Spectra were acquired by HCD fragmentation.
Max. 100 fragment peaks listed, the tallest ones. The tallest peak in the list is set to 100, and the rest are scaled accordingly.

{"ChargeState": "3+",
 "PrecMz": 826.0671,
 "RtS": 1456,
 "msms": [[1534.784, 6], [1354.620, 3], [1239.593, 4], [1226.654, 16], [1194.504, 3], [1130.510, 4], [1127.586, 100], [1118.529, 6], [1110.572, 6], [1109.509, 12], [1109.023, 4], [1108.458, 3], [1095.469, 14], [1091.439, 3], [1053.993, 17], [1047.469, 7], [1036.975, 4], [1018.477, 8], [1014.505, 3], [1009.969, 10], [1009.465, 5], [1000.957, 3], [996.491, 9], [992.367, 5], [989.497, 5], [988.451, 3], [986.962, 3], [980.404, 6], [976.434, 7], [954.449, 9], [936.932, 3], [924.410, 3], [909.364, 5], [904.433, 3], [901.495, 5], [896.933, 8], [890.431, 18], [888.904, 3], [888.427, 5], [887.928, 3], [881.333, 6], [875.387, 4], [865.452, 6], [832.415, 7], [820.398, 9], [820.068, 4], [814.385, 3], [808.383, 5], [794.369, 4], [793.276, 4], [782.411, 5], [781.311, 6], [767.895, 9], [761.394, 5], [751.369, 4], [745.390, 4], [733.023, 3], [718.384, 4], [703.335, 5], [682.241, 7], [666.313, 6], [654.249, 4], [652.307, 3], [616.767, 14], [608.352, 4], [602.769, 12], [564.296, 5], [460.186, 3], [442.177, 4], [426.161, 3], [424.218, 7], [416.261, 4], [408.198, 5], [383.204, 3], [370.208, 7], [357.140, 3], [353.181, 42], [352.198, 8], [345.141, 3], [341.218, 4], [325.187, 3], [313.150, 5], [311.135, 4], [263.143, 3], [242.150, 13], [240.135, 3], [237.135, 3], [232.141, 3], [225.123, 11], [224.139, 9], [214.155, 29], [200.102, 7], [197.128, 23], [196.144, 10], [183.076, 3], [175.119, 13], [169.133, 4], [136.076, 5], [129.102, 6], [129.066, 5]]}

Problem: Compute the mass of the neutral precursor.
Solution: Result 2475.179 Da; calc: (m/z − 1.00728) × 3.

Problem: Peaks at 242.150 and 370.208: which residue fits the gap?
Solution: Delta = 128.058; match: glutamine (Q) (residue mass 128.059).

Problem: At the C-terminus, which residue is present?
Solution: The residue is leucine or isoleucine (L/I).

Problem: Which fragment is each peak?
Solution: {"y2+": 263.143, "y6+": 745.390, "y7+": 901.495, "y9+": 1127.586, "y9++": 564.296, "y10+": 1226.654, "y14+": 1534.784, "y14++": 767.895, "y15++": 832.415, "y16++": 896.933, "y17++": 954.449, "y18++": 1018.477, "y19++": 1053.993, "b2+": 242.150, "b3+": 370.208, "y16-H2O++": 887.928, "y16-NH3++": 888.427, "y18-H2O++": 1009.465, "y18-NH3++": 1009.969, "y20-H2O++": 1109.023, "y20-NH3++": 1109.509, "b2-H2O+": 224.139, "b2-NH3+": 225.123, "b3-H2O+": 352.198, "b3-NH3+": 353.181, "b4-NH3+": 424.218, "b6-H2O+": 666.313, "b8-H2O+": 924.410, "b11-H2O+": 1095.469, "b12-H2O++": 616.767, "a2+": 214.155, "parent-H2O+++": 820.068, "parent-NH3+++": 820.398, "int VP-CO": 169.133, "int VP": 197.128, "int QA": 200.102, "int HV": 237.135, "int PER": 383.204, "int PERPK": 608.352}

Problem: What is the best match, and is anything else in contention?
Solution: QLQAQDEEGGGHVPERPKQEML (high, 99%)

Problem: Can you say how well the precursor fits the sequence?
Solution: Calculation gives m/z 826.0677, hence an error of -0.7 ppm.

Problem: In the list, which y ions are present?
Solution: y2, y6, y7, y9, y10, y14, y15, y16, y17, y18 and y19.

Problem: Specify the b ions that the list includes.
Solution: b2 and b3.